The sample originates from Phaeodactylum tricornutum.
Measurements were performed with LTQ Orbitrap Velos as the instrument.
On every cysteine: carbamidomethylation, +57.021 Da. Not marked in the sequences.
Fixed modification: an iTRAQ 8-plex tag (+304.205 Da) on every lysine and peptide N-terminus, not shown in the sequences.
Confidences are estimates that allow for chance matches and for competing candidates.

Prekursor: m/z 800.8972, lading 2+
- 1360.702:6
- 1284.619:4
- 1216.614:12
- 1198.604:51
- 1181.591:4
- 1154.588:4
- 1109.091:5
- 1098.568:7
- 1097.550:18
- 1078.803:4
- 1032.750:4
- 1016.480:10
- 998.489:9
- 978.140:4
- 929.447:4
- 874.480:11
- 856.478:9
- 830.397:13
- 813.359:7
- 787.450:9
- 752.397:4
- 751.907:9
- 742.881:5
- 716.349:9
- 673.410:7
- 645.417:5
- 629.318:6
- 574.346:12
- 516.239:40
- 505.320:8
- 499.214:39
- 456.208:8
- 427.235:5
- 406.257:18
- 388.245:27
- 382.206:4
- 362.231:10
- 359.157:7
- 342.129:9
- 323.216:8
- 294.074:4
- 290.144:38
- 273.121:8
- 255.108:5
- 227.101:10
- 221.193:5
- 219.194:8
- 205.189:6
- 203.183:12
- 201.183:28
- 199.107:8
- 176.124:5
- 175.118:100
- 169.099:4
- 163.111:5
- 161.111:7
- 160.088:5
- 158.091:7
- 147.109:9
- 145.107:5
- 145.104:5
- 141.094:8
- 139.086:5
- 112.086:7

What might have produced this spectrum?
TVS[Phospho]VNSIPEDR - 0.99

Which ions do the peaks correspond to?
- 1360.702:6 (unassigned)
- 1284.619:4 (unassigned)
- 1216.614:12 (unassigned)
- 1198.604:51 (unassigned)
- 1181.591:4 (unassigned)
- 1154.588:4 (unassigned)
- 1109.091:5 (unassigned)
- 1098.568:7 (y10-H3PO4 isotope)
- 1097.550:18 (y10-H3PO4)
- 1078.803:4 (unassigned)
- 1032.750:4 (unassigned)
- 1016.480:10 (unassigned)
- 998.489:9 (y9-H3PO4)
- 978.140:4 (unassigned)
- 929.447:4 (y8)
- 874.480:11 (b6-H3PO4)
- 856.478:9 (unassigned)
- 830.397:13 (y7)
- 813.359:7 (y7-NH3)
- 787.450:9 (b5-H3PO4)
- 752.397:4 (prec-H3PO4++ isotope)
- 751.907:9 (prec-H3PO4++)
- 742.881:5 (unassigned)
- 716.349:9 (y6)
- 673.410:7 (b4-H3PO4)
- 645.417:5 (unassigned)
- 629.318:6 (y5)
- 574.346:12 (b3-H3PO4)
- 516.239:40 (y4)
- 505.320:8 (b2)
- 499.214:39 (y4-NH3)
- 456.208:8 (unassigned)
- 427.235:5 (unassigned)
- 406.257:18 (b1)
- 388.245:27 (unassigned)
- 382.206:4 (unassigned)
- 362.231:10 (unassigned)
- 359.157:7 (unassigned)
- 342.129:9 (int. PED)
- 323.216:8 (unassigned)
- 294.074:4 (unassigned)
- 290.144:38 (y2)
- 273.121:8 (y2-NH3)
- 255.108:5 (unassigned)
- 227.101:10 (int. PE)
- 221.193:5 (unassigned)
- 219.194:8 (unassigned)
- 205.189:6 (unassigned)
- 203.183:12 (unassigned)
- 201.183:28 (unassigned)
- 199.107:8 (int. PE-CO)
- 176.124:5 (y1 isotope)
- 175.118:100 (y1)
- 169.099:4 (unassigned)
- 163.111:5 (unassigned)
- 161.111:7 (unassigned)
- 160.088:5 (unassigned)
- 158.091:7 (y1-NH3)
- 147.109:9 (unassigned)
- 145.107:5 (unassigned)
- 145.104:5 (unassigned)
- 141.094:8 (unassigned)
- 139.086:5 (unassigned)
- 112.086:7 (R-NH3 immonium)